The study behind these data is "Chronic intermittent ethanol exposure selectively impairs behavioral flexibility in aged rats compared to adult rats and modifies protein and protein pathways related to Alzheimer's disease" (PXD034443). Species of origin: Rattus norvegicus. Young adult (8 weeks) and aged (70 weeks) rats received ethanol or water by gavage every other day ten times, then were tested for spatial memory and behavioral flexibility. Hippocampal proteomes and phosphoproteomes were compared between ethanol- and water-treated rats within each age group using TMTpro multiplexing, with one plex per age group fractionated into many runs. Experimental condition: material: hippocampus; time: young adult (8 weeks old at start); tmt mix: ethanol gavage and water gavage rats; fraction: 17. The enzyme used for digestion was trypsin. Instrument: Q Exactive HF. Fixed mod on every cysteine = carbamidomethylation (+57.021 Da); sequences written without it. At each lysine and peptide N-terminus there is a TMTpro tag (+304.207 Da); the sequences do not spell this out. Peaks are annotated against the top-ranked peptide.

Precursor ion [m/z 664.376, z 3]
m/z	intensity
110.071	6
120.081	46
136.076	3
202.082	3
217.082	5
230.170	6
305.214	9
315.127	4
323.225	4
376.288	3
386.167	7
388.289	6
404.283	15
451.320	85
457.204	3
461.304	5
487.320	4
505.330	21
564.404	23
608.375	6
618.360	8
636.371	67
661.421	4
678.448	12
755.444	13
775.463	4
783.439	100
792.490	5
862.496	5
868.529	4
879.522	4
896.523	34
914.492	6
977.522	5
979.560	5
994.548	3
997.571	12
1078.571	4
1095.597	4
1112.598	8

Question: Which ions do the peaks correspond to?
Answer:
451.320: y1 +K
564.404: y2 +I
678.448: y3 +N
792.490: y4 +N
879.522: y5 +S
994.548: y6 +D
1095.597: y7 +T
404.283: b1 +V
505.330: b2 +T
636.371: b3 +M
783.439: b4 +F
896.523: b5 +L
997.571: b6 +T
1112.598: b7 +D
661.421: y3-NH3
775.463: y4-NH3
862.496: y5-NH3
977.522: y6-NH3
1078.571: y7-NH3
487.320: b2-H2O
618.360: b3-H2O
979.560: b6-H2O
376.288: a1
608.375: a3
755.444: a4
868.529: a5
202.082: int. SN
217.082: int. TD
120.081: imm F
305.214: tag ion

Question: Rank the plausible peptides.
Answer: VTMFLTDSNNIK [near certain, 99%]

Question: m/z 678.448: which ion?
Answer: That peak, m/z 678.448, is y3: the last 3 residues (NIK), charge 1+.